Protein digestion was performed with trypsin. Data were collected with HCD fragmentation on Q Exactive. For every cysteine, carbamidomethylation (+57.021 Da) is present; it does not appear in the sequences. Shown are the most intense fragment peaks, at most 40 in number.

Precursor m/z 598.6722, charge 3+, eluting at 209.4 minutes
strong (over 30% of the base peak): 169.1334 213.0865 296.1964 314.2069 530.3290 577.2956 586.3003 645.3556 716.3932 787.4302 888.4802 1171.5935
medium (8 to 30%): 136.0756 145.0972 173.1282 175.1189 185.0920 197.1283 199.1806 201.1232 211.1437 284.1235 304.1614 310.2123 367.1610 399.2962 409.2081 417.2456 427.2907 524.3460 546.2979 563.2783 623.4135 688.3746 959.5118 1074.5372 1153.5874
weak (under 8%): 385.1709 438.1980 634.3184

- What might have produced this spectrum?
  LSILPVPDATAADLLER (0.99)

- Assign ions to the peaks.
  169.1334 internal-PV-CO, 173.1282 a2, 175.1189 y1, 185.0920 internal-PD-CO, 197.1283 internal-PV, 201.1232 b2, 211.1437 internal-LP, 213.0865 internal-PD, 284.1235 internal-PDA, 296.1964 b3-H2O, 304.1614 y2, 310.2123 internal-LPV, 314.2069 b3, 385.1709 internal-PDAT, 399.2962 a4, 409.2081 internal-PVPD, 417.2456 y3, 427.2907 b4, 524.3460 b5, 530.3290 y4, 577.2956 y11-H2O++, 586.3003 y11++, 623.4135 b6, 645.3556 y5, 716.3932 y6, 787.4302 y7, 888.4802 y8, 959.5118 y9, 1074.5372 y10, 1153.5874 y11-H2O, 1171.5935 y11

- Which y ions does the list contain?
  y1, y2, y3, y4, y5, y6, y7, y8, y9, y10 and y11.

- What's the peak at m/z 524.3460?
  The identity of the m/z 524.3460 peak is b5: the first 5 residues (LSILP), charge 1+.

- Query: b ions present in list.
  b2, b3, b4, b5 and b6.

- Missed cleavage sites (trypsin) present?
  No missed sites.